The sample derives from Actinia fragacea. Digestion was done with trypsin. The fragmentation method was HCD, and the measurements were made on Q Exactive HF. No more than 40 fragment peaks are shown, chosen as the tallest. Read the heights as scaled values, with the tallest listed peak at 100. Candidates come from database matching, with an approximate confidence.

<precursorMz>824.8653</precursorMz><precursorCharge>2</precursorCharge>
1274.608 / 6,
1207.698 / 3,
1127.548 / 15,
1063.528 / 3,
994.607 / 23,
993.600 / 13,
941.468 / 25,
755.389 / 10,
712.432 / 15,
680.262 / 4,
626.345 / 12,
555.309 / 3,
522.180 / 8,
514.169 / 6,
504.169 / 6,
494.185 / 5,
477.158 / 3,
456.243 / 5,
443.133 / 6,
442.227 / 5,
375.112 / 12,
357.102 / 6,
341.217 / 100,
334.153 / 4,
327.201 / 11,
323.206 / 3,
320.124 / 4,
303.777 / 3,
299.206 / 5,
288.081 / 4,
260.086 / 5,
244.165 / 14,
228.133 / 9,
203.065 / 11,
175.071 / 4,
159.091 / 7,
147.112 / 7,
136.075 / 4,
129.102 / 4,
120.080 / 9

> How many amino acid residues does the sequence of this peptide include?
A total of 14 residues.

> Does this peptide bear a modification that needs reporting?
None to report.

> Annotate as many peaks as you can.
147.11: y1
244.17: y2
341.22: y3
456.24: y4
626.35: y6
755.39: y7
941.47: y8
1127.55: y9
1274.61: y10
203.07: b2
260.09: b3
375.11: b4
522.18: b5
129.10: y1-H2O
323.21: y3-H2O
357.10: b4-H2O
504.17: b5-H2O
175.07: a2
494.19: a5
288.08: int. DGD
320.12: int. GDF
334.15: int. FW
120.08: imm(F)
159.09: imm(W)

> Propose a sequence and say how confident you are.
SDGDFWWEGLDPPK
Reliability: 99%

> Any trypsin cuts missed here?
No, none.

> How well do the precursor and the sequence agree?
Calculated m/z: 824.8675; error: -2.7 ppm.

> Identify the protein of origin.
phosphoenolpyruvate carboxykinase (GTP) (LOC116303070, A0A6P8IMW7, Actinia tenebrosa), residues 387 to 400.